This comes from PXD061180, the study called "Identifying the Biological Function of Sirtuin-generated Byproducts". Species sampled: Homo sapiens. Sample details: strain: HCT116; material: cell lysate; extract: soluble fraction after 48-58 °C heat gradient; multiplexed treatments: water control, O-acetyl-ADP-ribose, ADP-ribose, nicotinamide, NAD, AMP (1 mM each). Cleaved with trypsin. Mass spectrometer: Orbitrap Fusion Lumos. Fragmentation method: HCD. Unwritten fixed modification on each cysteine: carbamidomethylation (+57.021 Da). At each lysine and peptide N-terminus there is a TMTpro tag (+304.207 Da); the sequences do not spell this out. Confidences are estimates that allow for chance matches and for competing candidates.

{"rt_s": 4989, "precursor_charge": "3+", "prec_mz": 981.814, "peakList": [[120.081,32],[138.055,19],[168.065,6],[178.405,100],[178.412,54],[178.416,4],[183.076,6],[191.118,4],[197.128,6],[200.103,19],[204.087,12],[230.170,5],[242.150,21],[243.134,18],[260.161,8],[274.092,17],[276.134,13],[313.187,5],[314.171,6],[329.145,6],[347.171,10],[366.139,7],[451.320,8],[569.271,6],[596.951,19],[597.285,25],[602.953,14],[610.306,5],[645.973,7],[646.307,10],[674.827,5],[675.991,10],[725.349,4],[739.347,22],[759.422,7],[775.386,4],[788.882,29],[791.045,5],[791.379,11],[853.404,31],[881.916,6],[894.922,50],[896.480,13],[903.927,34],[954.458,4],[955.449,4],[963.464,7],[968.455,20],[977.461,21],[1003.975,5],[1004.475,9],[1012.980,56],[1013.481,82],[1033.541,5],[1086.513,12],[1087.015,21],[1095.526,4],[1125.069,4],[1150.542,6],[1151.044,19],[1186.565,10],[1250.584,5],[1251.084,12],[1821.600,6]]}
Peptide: PEEVHHGEEEVETFAFQAEIAQL
Confidence in the match: 99%
Chemical formula: C125[13C]7H196N30[15N]2O44; Theoretical neutral mass: 2942.4259 Da; Bonds covered: 15 of 22; Precursor neutral mass: 2942.420 Da; Peptide ends: one end was not made by the enzyme
Peak assignments:
  120.081 Imm-F
  242.150 y2-H2O
  243.134 y2-NH3
  260.161 y2
  313.187 y3-H2O
  314.171 y3-NH3
  329.145 internal QAE
  347.171 internal AFQ
  610.306 b8 2+
  674.827 b9 2+
  739.347 b10 2+
  759.422 b4
  788.882 b11 2+
  853.404 b12 2+
  894.922 b13-H2O 2+
  896.480 b5
  903.927 b13 2+
  968.455 b14-H2O 2+
  977.461 b14 2+
  1003.975 b15-H2O 2+
  1004.475 b15-H2O 2+ 13C
  1012.980 b15 2+
  1013.481 b15 2+ 13C
  1033.541 b6
  1086.513 b16 2+
  1087.015 b16 2+ 13C
  1150.542 b17 2+
  1250.584 b19 2+
  1251.084 b19 2+ 13C